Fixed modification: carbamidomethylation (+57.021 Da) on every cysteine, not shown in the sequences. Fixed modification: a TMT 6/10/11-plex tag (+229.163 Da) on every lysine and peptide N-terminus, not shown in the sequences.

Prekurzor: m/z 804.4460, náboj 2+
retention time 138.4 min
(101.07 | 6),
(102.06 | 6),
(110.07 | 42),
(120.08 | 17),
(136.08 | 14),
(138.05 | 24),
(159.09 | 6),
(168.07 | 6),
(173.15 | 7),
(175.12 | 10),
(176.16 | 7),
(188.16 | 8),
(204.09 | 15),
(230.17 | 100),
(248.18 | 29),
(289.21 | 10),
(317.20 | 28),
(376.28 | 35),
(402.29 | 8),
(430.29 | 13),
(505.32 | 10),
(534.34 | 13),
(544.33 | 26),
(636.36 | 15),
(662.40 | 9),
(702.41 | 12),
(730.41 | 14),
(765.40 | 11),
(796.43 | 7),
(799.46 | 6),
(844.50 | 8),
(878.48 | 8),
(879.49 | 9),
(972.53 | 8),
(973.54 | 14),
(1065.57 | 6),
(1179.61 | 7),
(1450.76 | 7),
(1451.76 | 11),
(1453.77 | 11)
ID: SLNWLEMEK
Confidence: confident
Molecular formula: C67[13C]8H120N14[15N]2O20S
Precursor error: -1.3 ppm
Explained intensity: 53%
Protein: Proteasome assembly chaperone 2 (Psmg2, Q9EST4)
Position in protein: 157-165
Ions assigned: y1 (376.28), y2 (505.32), y3 (636.36), y4 (765.40), y5 (878.48), b1 (317.20), b2 (430.29), b3 (544.33), b4 (730.41), b6 (972.53), a1 (289.21), a2 (402.29), a4 (702.41), immonium E (102.06), immonium W (159.09), cleaved tag (230.17), y5 M+1 (879.49)

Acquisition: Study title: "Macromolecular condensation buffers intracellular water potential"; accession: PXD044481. Source organism: Mus musculus. Sample conditions: material: primary lung fibroblasts; tmt channels: control, hypoosmotic, hyperosmotic, low temperature, high temperature (duplicates) mixed in one run. Digested with trypsin. The instrument in this experiment was Q Exactive; ions were fragmented by HCD.